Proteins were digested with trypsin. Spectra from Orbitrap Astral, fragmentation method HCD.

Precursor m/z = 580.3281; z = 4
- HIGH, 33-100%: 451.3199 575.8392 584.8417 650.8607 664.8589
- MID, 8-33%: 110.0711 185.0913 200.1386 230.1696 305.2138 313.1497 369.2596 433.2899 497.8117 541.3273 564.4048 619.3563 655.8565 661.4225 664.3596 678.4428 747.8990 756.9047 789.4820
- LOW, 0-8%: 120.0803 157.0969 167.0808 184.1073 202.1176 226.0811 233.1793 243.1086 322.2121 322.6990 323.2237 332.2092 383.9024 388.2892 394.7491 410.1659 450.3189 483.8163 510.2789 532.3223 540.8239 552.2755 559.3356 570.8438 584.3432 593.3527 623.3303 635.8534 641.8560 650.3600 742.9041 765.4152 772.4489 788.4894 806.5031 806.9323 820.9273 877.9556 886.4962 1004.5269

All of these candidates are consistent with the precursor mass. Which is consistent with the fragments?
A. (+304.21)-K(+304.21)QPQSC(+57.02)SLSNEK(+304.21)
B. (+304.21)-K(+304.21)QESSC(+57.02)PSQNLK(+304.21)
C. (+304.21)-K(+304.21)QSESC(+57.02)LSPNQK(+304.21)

Candidate B. Matching the b and y ions to the spectrum gives 3 for A, 13 for B and 6 for C.

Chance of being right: 99%
Identified fragments: {"157.10": "int PS-CO", "167.08": "int PS-H2O", "185.09": "int PS", "243.11": "int QN", "305.21": "tag ion", "313.15": "int PSQ", "369.26": "b1^2", "433.29": "b2^2", "451.32": "y1", "497.81": "b3^2", "532.32": "b4-H2O^2", "541.33": "b4^2", "564.40": "y2", "575.84": "b5-H2O^2", "584.84": "b5^2", "655.86": "b6-H2O^2", "661.42": "y3-NH3", "664.86": "b6^2", "678.44": "y3", "747.90": "b8-H2O^2", "756.90": "b8^2", "788.49": "y4-H2O", "789.48": "y4-NH3", "806.50": "y4", "820.93": "b9^2", "877.96": "b10^2"}